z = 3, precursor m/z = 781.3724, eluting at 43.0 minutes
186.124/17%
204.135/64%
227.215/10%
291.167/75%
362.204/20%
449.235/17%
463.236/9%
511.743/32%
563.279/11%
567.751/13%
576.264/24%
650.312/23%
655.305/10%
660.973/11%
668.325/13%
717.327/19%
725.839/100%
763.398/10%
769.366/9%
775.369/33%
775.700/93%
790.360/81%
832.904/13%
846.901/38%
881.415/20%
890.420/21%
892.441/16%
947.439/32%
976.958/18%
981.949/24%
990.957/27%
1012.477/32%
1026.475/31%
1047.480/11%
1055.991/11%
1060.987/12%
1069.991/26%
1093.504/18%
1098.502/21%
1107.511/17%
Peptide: RHAEQERDELADEISNSASGK (secure, 99%)
Molecular formula: C93H152N32O39
Theoretical neutral mass: 2341.0894 Da
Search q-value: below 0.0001
Protein's organism: Danio rerio
Observed mass: 2341.095 Da
Fragment annotation:
186.124/17% y2-H2O+
204.135/64% y2+
227.215/10% n/a
291.167/75% y3+
362.204/20% y4+
449.235/17% y5+
463.236/9% n/a
511.743/32% b8++
563.279/11% y6+
567.751/13% b9-NH3++
576.264/24% b9++
650.312/23% y7+
655.305/10% n/a
660.973/11% n/a
668.325/13% b11++
717.327/19% b12-NH3++
725.839/100% b12++
763.398/10% y8+
769.366/9% n/a
775.369/33% parent-H2O+++
775.700/93% parent-NH3+++
790.360/81% b13++
832.904/13% n/a
846.901/38% b14++
881.415/20% b15-H2O++
890.420/21% b15++
892.441/16% y9+
947.439/32% b16++
976.958/18% n/a
981.949/24% b17-H2O++
990.957/27% b17++
1012.477/32% n/a
1026.475/31% b18++
1047.480/11% n/a
1055.991/11% n/a
1060.987/12% b19-H2O++
1069.991/26% b19++
1093.504/18% y20++
1098.502/21% b20++
1107.511/17% n/a

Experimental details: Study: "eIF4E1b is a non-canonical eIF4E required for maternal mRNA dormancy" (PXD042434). Sample: Danio rerio. Enzyme used for proteolysis: trypsin. Method used for fragmentation: HCD.